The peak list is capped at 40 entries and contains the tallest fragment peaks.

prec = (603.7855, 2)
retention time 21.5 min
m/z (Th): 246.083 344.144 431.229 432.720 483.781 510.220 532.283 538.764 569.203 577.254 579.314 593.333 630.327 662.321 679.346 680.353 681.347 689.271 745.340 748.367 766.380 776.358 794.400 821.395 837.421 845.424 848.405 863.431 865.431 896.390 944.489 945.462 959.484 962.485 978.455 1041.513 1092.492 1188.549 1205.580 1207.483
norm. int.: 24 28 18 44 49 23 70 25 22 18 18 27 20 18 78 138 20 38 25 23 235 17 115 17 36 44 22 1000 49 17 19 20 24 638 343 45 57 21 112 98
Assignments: 431.229 y3, 532.283 y4, 679.346 y5, 766.380 y6, 863.431 y7, 978.455 y8, 344.144 b3, 662.321 y5-17, 748.367 y6-18, 845.424 y7-18, 510.220 b5-18
Sequence: DLDPSFTQQR - 99%
Mods: none
Chemical formula: C51H79N15O19
Intensity explained: 51%
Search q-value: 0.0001
Precursor neutral mass: 1205.556 Da

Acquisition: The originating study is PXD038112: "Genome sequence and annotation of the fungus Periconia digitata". The sample under study is from Periconia digitata. Experimental condition: strain: Y3 (CNCM I-4278); material: mycelium. The enzyme used for digestion was trypsin. Acquired on timsTOF Pro.